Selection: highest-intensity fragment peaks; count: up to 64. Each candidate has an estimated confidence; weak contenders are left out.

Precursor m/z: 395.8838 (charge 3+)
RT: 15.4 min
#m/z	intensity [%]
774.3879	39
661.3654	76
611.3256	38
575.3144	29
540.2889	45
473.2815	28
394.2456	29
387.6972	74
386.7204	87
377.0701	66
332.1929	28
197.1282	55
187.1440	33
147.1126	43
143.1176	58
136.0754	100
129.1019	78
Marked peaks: imm Y = 136.0754, y1-H2O = 129.1019, y7²⁺ = 387.6972, y5 = 540.2889, y1 = 147.1126, y7 = 774.3879, y6 = 611.3256, b4-H2O = 394.2456, b5 = 575.3144, y3 = 332.1929
Possible sequences:
- QLGIYAAHGQK, 99%
Formula: C53H84N16O15
Calculated mass: 1184.6302 Da
Precursor error: -0.5 ppm
Intensity explained: 55%
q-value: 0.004
Precursor neutral mass: 1184.630 Da
Order not shown by the fragments: Q1-I4, A7-H8, G9-Q10

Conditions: Experimental condition: material: biological traces on historical clothing; extract: SDS-PAGE single band, trypsin digest. The protein sample was treated with trypsin for digestion. Note that the instrument was Orbitrap Astral.